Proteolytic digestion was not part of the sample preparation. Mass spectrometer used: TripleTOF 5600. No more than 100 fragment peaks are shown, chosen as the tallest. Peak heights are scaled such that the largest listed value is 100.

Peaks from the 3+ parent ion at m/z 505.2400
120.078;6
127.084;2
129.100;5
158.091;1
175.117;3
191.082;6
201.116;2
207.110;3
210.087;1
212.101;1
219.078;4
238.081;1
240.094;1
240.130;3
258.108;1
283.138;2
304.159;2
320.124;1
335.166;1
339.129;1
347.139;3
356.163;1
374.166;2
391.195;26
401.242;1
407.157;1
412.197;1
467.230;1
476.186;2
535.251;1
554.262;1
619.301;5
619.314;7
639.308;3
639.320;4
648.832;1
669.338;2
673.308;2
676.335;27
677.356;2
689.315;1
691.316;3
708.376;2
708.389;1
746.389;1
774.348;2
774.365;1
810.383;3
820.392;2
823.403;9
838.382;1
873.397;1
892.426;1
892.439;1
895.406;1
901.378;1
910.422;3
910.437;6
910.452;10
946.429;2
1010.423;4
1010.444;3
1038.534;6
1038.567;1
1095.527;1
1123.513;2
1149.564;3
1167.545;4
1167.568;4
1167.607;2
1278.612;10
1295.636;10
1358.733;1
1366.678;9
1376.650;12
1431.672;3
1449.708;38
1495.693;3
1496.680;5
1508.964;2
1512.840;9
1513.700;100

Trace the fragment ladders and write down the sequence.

The precursor appears at m/z 505.2400 with charge 3+; its neutral mass is 1512.698 Da.

The y-ion series, read from the C-terminus, with a start of 19.018 (water plus a proton):
y1 175.117: +156.099 = R
y2 304.159: +129.042 = E
y3 391.195: +87.036 = S
y5 619.301: +228.106 = a gap (could be D + L/I, or E + V, or M + P, in either order)
y6 676.335: +57.034 = G
y7 823.403: +147.068 = F
y8 910.422: +87.019 = S
y9 1038.534: +128.112 = K
y10 1167.568: +129.034 = E
y11 1295.636: +128.068 = Q
y12 1366.678: +71.042 = A
What is left from the last y ion to MH+: 147.03 = M(+15.99)

b series read N-terminus first; origin at a proton (1.007):
b2 219.078: +218.071 = a gap (could be A + M(+15.99), or M + S, in either order)
b3 347.139: +128.061 = Q
b4 476.186: +129.047 = E
b6 691.316: +215.130 = a gap (could be K + S, in either order)
b7 838.382: +147.066 = F
b8 895.406: +57.024 = G
b9 1010.423: +115.017 = D
b10 1123.513: +113.090 = L/I
Delta mass, final b ion to full peptide (MH+ minus water): 372.18 = an unresolved gap

M(ox)AQEKSFGDISER, calculated mass 1512.688 Da, is the peptide that was matched. Note that the steps do not separate L from I.

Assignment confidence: very strong
Matched peaks: 120.08 is immonium F, 158.09 is y1-NH3, 175.12 is y1, 191.08 is a2, 219.08 is b2, 283.14 is b3-CH4SO, 304.16 is y2, 320.12 is internal FGD, 347.14 is b3, 374.17 is y3-NH3, 391.20 is y3, 407.16 is internal SFGD, 412.20 is y7^2, 476.19 is b4, 619.30 is y5, 639.31 is y11-H2O^2, 673.31 is b6-H2O, 676.34 is y6, 691.32 is b6, 810.38 is a7, 820.39 is b7-H2O, 823.40 is y7, 838.38 is b7, 892.43 is y8-H2O, 895.41 is b8, 910.42 is y8, 946.43 is b9-CH4SO, 1010.42 is b9, 1038.53 is y9, 1095.53 is a10, 1123.51 is b10, 1149.56 is y10-H2O, 1167.57 is y10, 1278.61 is y11-NH3, 1295.64 is y11, 1366.68 is y12, 1513.70 is p